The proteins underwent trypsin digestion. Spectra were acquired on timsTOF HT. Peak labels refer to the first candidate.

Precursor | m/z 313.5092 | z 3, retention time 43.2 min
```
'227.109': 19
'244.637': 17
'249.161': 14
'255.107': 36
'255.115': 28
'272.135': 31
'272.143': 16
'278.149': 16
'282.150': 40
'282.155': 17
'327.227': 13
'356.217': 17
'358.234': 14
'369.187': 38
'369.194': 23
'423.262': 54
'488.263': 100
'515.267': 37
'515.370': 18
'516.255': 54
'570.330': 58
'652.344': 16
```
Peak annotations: y(3) +YIK = 423.262; y(4) +F = 570.330; b(2) +DR = 272.135; b(3) +P = 369.187; b(4) +F = 516.255; b(2)-17 = 255.107; a(4) = 488.263
Putative peptide: DRPFYIK, 0.75
Observed mass: 937.506 Da